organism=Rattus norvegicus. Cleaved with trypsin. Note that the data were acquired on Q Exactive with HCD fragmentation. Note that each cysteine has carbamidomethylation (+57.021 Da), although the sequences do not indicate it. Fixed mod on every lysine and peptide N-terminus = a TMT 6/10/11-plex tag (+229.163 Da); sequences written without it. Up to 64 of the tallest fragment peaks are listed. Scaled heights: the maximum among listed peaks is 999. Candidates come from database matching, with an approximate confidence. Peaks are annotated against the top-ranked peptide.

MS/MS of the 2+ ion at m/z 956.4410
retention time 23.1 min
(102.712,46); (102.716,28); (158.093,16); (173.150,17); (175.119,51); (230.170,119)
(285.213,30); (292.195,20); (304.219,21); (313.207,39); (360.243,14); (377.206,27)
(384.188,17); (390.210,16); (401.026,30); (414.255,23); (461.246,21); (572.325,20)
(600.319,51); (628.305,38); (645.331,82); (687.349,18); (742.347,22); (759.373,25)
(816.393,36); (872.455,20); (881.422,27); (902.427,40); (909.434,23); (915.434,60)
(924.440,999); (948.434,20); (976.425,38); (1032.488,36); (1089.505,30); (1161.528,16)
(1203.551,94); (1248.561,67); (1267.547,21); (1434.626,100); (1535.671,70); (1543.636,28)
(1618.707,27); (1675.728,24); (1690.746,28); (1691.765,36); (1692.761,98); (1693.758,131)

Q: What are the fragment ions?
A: 175.119 y1 +R, 390.210 y3 +QS, 461.246 y4 +A, 645.331 y6 +PS, 759.373 y7 +N, 872.455 y8 +L, 1032.488 y9 +C, 1161.528 y10 +E, 1248.561 y11 +S, 1434.626 y13 +GE, 1535.671 y14 +T, 377.206 b1 +M[Oxidation], 1267.547 b9, 158.093 y1-NH3, 628.305 y6-NH3, 742.347 y7-NH3, 414.255 b2-CH4SO, 600.319 b4-CH4SO, 687.349 b5-CH4SO, 816.393 b6-CH4SO, 976.425 b7-CH4SO, 1089.505 b8-CH4SO, 1203.551 b9-CH4SO, 924.440 prec-CH4SO^2, 384.188 int(PSAQ), 230.170 tag ion

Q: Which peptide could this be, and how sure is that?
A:
#1 M[Oxidation]TGESECLNPSAQSR (very high)

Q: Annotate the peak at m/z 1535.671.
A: m/z 1535.671 is labelled y14, which refers to the last 14 residues (TGESECLNPSAQSR), charge 1+.

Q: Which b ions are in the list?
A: b1 and b9.